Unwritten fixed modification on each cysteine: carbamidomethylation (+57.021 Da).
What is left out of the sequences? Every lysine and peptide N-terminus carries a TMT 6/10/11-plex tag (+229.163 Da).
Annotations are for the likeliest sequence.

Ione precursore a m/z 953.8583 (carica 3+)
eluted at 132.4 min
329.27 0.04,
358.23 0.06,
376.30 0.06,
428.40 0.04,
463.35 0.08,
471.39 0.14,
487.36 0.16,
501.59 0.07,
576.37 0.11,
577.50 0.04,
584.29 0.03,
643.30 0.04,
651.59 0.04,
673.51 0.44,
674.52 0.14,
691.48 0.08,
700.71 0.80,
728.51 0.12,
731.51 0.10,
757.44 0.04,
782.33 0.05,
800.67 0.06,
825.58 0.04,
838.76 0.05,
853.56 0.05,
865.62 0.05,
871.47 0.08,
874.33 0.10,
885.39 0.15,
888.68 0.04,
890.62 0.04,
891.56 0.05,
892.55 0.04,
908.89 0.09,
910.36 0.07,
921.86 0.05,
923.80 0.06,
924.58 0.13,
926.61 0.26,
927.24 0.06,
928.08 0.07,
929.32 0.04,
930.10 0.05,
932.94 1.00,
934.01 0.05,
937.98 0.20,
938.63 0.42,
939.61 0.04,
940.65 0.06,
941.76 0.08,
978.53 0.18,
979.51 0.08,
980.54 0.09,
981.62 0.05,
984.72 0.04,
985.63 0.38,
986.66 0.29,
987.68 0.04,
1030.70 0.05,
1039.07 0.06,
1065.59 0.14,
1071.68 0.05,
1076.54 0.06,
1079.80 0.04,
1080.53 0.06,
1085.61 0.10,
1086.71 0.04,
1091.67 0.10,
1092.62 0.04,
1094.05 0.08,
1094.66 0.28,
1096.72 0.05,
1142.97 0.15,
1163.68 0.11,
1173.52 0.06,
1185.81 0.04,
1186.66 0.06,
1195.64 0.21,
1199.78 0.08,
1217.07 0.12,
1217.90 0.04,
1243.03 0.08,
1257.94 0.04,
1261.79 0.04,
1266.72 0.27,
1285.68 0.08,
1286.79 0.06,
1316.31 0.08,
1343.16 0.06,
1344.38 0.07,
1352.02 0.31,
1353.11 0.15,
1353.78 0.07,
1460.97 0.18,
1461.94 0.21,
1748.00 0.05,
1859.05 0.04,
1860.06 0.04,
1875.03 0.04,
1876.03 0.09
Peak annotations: y1 +K 376.30, y2 +S 463.35, y3 +L 576.37, y4 +P 673.51, y6 +SQ 888.68, y7 +P 985.63, y11 1460.97, y15 1859.05, y15²⁺ 930.10, y21²⁺ 1217.07, b1 +V 329.27, b2 +V 428.40, b5 +SSE 731.51, b10 1185.81, b12²⁺ +VD 700.71, b14²⁺ +LS 800.67, b15²⁺ +F 874.33, b16 +Q 1875.03, b16²⁺ 937.98, b19²⁺ +PSQ 1094.05, b20²⁺ +P 1142.97, b22²⁺ +LS 1243.03, y8-NH3 1096.72, a3 487.36, y3+i 577.50, y4+i 674.52, y15+i 1860.06
Putative peptide: VVSSEGGRPSVDLSFQPSQPLSK
P(correct): 99%
Precursor error: -0.5 ppm | Source protein: Tuberin (TSC2, P49815) | Order taken from the database: S3-E5, G6-R8, P9-S10, V11-D12, L13-S14, S18-Q19

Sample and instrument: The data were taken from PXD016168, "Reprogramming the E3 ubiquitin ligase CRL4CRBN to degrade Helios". Taxon: Homo sapiens. Recorded for this sample: run type: fraction series; strain: Jurkat; material: cells; health: T-cell acute lymphoblastic leukemia cell line; time: 4 hours; tmt channels: vehicle (DMSO) x3, ALV1 1 µM, ALV2 1 µM; fraction: 21. The proteins had been digested by trypsin. Instrument and fragmentation method: Orbitrap Fusion Lumos, CID. Fragment tolerance: 0.5 m/z.